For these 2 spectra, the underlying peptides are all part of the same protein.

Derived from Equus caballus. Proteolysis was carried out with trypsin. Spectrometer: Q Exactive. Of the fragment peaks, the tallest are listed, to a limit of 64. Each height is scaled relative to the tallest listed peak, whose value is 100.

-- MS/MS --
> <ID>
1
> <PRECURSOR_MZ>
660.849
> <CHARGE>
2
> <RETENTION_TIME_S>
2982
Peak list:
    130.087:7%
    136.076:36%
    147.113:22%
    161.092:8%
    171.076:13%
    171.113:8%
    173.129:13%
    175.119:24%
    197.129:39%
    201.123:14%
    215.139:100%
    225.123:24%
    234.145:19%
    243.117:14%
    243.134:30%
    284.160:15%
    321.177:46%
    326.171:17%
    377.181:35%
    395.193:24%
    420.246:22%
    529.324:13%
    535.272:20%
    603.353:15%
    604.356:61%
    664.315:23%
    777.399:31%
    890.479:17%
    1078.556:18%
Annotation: 147.113 y1 | 234.145 y2 | 321.177 y3 | 420.246 y4 | 535.272 y5 | 664.315 y6 | 777.399 y7 | 890.479 y8 | 1078.556 y10 | 243.134 b2 | 130.087 y1-NH3 | 225.123 b2-H2O | 326.171 b3-H2O | 215.139 a2 | 173.129 SL-CO internal | 201.123 SL internal
Suggested sequence: ELTSLLEDVSSK 99%

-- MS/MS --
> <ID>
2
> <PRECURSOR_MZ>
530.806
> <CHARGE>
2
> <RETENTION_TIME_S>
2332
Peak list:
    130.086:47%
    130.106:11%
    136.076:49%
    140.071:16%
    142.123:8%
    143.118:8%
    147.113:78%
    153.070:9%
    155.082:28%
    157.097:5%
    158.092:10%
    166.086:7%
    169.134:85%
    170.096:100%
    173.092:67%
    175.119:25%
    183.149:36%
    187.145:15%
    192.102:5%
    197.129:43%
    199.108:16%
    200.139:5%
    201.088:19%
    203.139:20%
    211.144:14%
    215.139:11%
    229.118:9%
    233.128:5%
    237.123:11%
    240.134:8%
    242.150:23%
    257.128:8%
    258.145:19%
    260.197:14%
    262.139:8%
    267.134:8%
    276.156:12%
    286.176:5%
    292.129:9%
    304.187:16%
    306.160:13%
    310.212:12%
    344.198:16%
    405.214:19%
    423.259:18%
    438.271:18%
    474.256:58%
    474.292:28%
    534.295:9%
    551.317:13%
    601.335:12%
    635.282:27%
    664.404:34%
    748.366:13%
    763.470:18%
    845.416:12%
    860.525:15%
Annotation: 147.113 y1 | 260.197 y2 | 423.259 y3 | 551.317 y4 | 664.404 y5 | 763.470 y6 | 860.525 y7 | 201.088 b2 | 130.086 y1-NH3 | 534.295 y4-NH3 | 173.092 a2 | 310.212 PVI internal | 405.214 IQY internal | 438.271 PVIQ internal | 601.335 PVIQY internal | 136.076 imm. Y
Suggested sequence: AEPVIQYLK 99%

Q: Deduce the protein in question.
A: Afamin (AFM, F7B3I5).

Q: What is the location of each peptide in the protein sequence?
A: AEPVIQYLK (206-214), ELTSLLEDVSSK (254-265).

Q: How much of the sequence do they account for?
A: 3% coverage, from 21 of 604 residues.